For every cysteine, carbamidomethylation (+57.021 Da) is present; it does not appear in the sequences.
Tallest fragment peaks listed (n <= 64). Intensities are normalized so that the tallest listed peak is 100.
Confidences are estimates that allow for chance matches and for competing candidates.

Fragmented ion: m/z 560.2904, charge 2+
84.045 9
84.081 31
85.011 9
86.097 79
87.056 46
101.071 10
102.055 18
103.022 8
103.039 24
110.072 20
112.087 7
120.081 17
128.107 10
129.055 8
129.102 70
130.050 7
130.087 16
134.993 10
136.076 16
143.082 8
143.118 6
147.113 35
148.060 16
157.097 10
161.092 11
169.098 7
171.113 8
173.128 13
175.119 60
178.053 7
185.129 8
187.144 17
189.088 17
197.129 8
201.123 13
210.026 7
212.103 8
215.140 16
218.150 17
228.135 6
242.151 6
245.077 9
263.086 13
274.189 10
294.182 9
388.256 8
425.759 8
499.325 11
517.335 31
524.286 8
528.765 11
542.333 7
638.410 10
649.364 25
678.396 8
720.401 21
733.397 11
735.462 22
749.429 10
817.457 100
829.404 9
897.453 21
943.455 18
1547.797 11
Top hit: TSNPAGGQLFK - probable
Molecular formula: C49H78N14O16 | Calculated mass: 1118.5720 Da | Mass error: -5.2 ppm | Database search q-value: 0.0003 | From protein: DNA polymerase epsilon catalytic subunit A (POL2, P21951) | Location: 1389-1399 | Protein's organism: Saccharomyces cerevisiae | Observed mass: 1118.566 Da | Residues whose order the peaks leave open: T1-S2, G6-L9
Peak annotations: 147.113 = y1, 294.182 = y2, 649.364 = y6, 720.401 = y7, 817.457 = y8, 189.088 = b2, 129.102 = y1-H2O, 130.087 = y1-NH3, 161.092 = a2, 524.286 = PAGGQL internal, 84.045 = immonium Q-NH3, 84.081 = immonium K-NH3, 86.097 = immonium L/I, 87.056 = immonium N, 101.071 = immonium Q, 120.081 = immonium F

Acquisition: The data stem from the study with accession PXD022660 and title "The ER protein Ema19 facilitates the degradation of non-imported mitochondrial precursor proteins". Organisms in this study: Chlamydomonas reinhardtii and Saccharomyces cerevisiae. The sample: material: cell lysate; medium: full medium with 2% glucose; extract: GFP-Trap co-immunoprecipitation, on-bead tryptic digest. For digestion, trypsin was used. MS used: Q Exactive HF. Peaks come from MaxQuant's processed lists, in which most multiply charged fragments are given as 1+.